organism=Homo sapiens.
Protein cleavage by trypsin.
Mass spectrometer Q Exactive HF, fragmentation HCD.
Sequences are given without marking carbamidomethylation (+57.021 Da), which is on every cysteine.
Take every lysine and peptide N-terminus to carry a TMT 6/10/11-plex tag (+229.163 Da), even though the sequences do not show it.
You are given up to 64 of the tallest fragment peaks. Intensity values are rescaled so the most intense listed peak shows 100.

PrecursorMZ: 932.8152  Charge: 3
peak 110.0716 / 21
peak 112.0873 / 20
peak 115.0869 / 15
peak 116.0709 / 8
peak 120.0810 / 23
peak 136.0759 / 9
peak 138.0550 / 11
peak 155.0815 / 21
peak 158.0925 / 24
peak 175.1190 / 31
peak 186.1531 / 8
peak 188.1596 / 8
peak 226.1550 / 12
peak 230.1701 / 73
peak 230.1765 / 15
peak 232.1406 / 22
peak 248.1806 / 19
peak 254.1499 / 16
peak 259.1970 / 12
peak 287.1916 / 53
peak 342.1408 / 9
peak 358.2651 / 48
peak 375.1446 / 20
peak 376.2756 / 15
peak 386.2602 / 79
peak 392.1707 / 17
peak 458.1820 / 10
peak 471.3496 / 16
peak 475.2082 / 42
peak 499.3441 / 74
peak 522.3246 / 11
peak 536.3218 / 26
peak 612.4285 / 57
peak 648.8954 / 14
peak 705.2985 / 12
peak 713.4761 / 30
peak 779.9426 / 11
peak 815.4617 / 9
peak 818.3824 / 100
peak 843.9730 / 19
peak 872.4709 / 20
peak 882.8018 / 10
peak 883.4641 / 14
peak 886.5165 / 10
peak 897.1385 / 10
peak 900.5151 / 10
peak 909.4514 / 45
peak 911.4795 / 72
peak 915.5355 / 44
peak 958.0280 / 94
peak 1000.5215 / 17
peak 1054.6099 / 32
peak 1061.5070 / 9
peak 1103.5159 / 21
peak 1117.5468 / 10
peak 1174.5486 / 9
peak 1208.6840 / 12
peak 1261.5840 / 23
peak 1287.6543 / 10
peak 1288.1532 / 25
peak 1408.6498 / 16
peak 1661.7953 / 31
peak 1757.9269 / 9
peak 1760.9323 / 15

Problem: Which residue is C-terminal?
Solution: Residue: arginine (R).

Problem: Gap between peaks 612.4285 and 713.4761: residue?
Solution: The peaks are 101.0476 apart, matching threonine (T) with residue mass 101.0477.

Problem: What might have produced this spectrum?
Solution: GVILTSDRPGVFSAGLDLTEM[Oxidation]CGR 99%

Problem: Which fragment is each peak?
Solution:
mz,ion
818.3824,y7-CH4SO
958.0280,b17²⁺
386.2602,b2
499.3441,b3
230.1701,intact tag
911.4795,p-CH4SO³⁺
612.4285,b4
287.1916,b1
358.2651,a2
915.5355,b7
475.2082,y4-CH4SO
1054.6099,b8-NH3
175.1190,y1
1661.7953,y16-CH4SO
713.4761,b5
536.3218,b8²⁺
158.0925,y1-NH3
120.0810,imm. F
1261.5840,y12-CH4SO
232.1406,y2
1103.5159,y10-CH4SO
155.0815,int(PG)
375.1446,y3-NH3
112.0873,imm. R-NH3
843.9730,b15²⁺
392.1707,y3
1408.6498,y13-CH4SO
254.1499,int(PGV)
471.3496,a3
1208.6840,b10-NH3
259.1970,a1
705.2985,y6-CH4SO
779.9426,b13²⁺
900.5151,b16²⁺
815.4617,b14²⁺
1174.5486,y11-CH4SO